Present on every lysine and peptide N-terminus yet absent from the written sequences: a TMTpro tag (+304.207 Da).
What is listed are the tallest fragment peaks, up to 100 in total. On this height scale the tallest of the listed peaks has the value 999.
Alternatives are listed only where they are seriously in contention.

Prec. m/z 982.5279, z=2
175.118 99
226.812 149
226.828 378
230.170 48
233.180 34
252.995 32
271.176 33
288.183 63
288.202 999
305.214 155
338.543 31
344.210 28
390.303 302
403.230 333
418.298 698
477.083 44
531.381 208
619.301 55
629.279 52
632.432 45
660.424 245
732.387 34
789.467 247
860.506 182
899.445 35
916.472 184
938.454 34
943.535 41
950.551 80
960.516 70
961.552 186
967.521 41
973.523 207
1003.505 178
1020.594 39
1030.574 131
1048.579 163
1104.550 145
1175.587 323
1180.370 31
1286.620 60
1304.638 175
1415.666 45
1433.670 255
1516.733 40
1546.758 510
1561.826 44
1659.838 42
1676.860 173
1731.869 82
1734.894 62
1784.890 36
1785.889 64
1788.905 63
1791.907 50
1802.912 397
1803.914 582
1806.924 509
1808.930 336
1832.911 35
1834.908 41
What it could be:
#1 IIEEATSPSLTDDLR: 99%
Mods: only the fixed ones; Monoisotopic mass: 1963.0434 Da; Precursor mass error: -1.1 ppm; Explained intensity: 66%; Backbone bonds with an ion: 12 of 14; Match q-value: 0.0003; Source protein: Pyruvate carboxylase (Bd3578, Q6MHG7); Position in protein: 240-254; Order taken from the database: P8-S9, T11-D12
What each peak is: y1+ = 175.118, y2+ = 288.202, y3+ = 403.230, y5+ = 619.301, y6+ = 732.387, y8+ = 916.472, y9+ = 1003.505, y10+ = 1104.550, y11+ = 1175.587, y12+ = 1304.638, y13+ = 1433.670, y14+ = 1546.758, b1+ = 418.298, b2+ = 531.381, b3+ = 660.424, b4+ = 789.467, b5+ = 860.506, b6+ = 961.552, b7+ = 1048.579, b12+ = 1561.826, b13+ = 1676.860, y2-NH3+ = 271.176, y8-NH3+ = 899.445, y12-H2O+ = 1286.620, y13-H2O+ = 1415.666, b6-H2O+ = 943.535, b7-H2O+ = 1030.574, a1+ = 390.303, a3+ = 632.432, a7+ = 1020.594, prec-H2O++ = 973.523, internal PSLTDD = 629.279, intact tag = 305.214

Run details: The analysed material came from Bdellovibrio bacteriovorus HD100. Sample conditions: strain: HD100 and K-12 MG1655; material: cell pellet; genotype: wild type; medium: Ca/HEPES buffer. The peptides come from proteins digested with trypsin. Which instrument? Orbitrap Fusion Lumos.